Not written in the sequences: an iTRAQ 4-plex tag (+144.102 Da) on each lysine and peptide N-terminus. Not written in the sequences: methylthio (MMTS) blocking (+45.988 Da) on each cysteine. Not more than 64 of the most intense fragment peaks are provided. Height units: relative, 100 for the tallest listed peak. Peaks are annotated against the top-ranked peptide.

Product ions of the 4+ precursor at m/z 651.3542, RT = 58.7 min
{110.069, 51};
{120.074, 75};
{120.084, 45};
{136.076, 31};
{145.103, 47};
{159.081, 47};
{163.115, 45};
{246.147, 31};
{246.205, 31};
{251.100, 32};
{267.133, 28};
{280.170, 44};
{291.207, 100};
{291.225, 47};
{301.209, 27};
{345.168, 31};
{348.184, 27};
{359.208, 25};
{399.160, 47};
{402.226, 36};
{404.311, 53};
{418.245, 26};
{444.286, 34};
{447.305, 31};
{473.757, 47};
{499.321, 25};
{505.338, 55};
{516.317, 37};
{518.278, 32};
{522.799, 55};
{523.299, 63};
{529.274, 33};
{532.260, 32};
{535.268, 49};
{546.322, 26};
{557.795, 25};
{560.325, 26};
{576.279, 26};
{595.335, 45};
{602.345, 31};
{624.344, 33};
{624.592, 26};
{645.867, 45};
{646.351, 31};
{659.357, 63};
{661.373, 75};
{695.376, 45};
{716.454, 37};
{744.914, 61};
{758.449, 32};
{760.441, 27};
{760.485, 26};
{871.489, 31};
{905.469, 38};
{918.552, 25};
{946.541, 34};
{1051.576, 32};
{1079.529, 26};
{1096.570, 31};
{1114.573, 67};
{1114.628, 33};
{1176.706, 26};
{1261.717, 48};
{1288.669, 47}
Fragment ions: b5²⁺ at 473.757, y3 at 505.338, b6²⁺ at 523.299, y9²⁺ at 557.795, b3 at 661.373, b9²⁺ at 695.376, y5 at 716.454, b10²⁺ at 744.914, b4 at 760.441, b5 at 946.541, y9-H2O at 1096.570, y9 at 1114.573
Shortlist:
1) EKDVWVMNVVPEDGPNTLK, probability 0.90
Modified residues: only the fixed ones
Chemical formula: C108[13C]9H188N27[15N]3O34S
Calculated mass: 2601.3838 Da
Backbone bonds with an ion: 8 of 18
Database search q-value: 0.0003
Residues whose order the peaks leave open: E1-D3, M7-V9, P11-G14, P15-N16, T17-K19

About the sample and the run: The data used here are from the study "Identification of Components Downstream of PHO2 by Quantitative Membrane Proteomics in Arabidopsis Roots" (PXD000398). The analysed material came from Arabidopsis thaliana. Conditions of this sample: material: root; fraction: SCX fraction 48. The proteins were cleaved with trypsin. The peptides were measured on TripleTOF 5600.